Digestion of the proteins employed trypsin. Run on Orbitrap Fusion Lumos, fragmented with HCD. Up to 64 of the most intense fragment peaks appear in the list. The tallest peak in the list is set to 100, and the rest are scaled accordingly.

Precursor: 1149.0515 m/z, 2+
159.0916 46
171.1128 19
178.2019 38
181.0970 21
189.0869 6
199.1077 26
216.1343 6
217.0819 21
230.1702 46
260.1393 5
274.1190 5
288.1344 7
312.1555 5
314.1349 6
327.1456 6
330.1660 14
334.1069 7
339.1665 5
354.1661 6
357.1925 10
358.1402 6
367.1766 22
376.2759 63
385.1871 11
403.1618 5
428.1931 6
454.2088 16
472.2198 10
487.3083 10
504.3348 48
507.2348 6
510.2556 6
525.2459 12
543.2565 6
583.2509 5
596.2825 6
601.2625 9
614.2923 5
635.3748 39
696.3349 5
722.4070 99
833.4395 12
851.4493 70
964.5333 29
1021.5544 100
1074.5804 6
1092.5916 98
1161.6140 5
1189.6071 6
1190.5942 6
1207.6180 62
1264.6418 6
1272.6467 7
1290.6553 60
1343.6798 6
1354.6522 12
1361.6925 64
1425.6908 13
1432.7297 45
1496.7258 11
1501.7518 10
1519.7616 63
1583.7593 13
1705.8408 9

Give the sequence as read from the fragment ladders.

The precursor's neutral mass is 2296.088 Da, given m/z 1149.0515 and charge 2+.

From the C-terminus, the y series, with water plus one proton (19.018) as its origin:
y1 376.2759: +357.2581 = K(+229.16)
y2 504.3348: +128.0589 = Q
y3 635.3748: +131.0400 = M
y4 722.4070: +87.0322 = S
y5 851.4493: +129.0423 = E
y6 964.5333: +113.0840 = L/I
y7 1021.5544: +57.0211 = G
y8 1092.5916: +71.0372 = A
y9 1207.6180: +115.0264 = D
y10 1354.6522: +147.0342 = M(+15.99)
y11 1425.6908: +71.0386 = A
y12 1496.7258: +71.0350 = A
y13 1583.7593: +87.0335 = S
Beyond the last y ion, up to the whole peptide (MH+): 713.34 = a stretch of undetermined residues

b ladder from the N-terminus, baseline proton = 1.007:
b2 217.0819: +216.0746 = a mass that would fit D + T, or E + S
b3 330.1660: +113.0841 = L/I

Given the precursor mass, the b ion at 330.1660 and the y ion at 1583.7593 break bonds that are 384.18 apart: a stretch of undetermined residues

Together the steps give [216.0746 Da]L[384.18 Da]SAAM[+15.9949]DAGLESMQK[+229.1629], with each open stretch written as its mass. Read L as L or I.

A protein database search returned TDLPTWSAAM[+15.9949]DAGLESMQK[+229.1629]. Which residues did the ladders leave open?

216.0746 Da is TD, whose residues add up to 216.075.
384.18 Da is PTW, whose residues add up to 384.180.
Peptide mass: 2296.092 Da (calculated).

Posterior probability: 0.99
Matched peaks:
1021.5544,y7
722.4070,y4
1092.5916,y8
851.4493,y5
1361.6925,y11-64
1519.7616,y13-64
376.2759,y1
1207.6180,y9
1290.6553,y10-64
504.3348,y2
159.0916,imm. W
230.1702,tag ion
1432.7297,y12-64
635.3748,y3
964.5333,y6
199.1077,internal PT
367.1766,internal PTW-18
181.0970,internal PT-18
217.0819,b2
171.1128,internal GL
330.1660,b3
1425.6908,y11
1583.7593,y13
1354.6522,y10
833.4395,y5-18
385.1871,internal PTW
1496.7258,y12
472.2198,internal PTWS
487.3083,y2-17
1705.8408,y14-64
288.1344,internal TW
334.1069,internal AM[+15.9949]D
1189.6071,y9-18
189.0869,a2
510.2556,b5-18
1074.5804,y8-18
1190.5942,y9-17
543.2565,internal PTWSA
696.3349,b6-18
312.1555,b3-18
260.1393,internal TW-28
274.1190,internal WS
614.2923,internal PTWSAA